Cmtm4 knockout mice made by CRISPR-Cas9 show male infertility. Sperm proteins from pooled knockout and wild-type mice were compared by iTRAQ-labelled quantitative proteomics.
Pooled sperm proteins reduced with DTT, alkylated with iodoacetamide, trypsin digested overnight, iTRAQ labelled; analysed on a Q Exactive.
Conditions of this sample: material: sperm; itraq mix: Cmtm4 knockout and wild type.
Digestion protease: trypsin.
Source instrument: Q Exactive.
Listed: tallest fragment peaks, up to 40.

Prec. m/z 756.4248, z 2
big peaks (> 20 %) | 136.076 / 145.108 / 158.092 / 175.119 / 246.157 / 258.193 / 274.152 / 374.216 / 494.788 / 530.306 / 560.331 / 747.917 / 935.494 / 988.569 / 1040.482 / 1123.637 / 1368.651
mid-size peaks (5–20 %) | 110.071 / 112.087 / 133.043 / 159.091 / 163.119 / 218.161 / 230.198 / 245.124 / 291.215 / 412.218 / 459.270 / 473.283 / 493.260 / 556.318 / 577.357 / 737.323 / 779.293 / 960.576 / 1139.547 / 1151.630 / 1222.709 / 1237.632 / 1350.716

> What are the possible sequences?
[iTRAQ4plex]-LYRPGSVAYVSR - 99%

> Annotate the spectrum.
[(175.119, "y1"), (935.494, "y9"), (258.193, "b1"), (577.357, "b3"), (459.270, "b7²⁺"), (988.569, "b8"), (494.788, "b8²⁺"), (1151.630, "b9"), (158.092, "y1-NH3"), (245.124, "y2-NH3"), (1237.632, "y11-NH3"), (560.331, "b3-NH3"), (230.198, "a1"), (960.576, "a8"), (1123.637, "a9"), (747.917, "p-NH3²⁺"), (412.218, "int. PGSVA"), (112.087, "Imm-R-NH3"), (136.076, "Imm-Y"), (145.108, "cleaved tag")]

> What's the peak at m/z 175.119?
Ion y1 is the peak at m/z 175.119: the last residue (R), charge 1+.

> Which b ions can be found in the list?
b1, b3, b7, b8 and b9.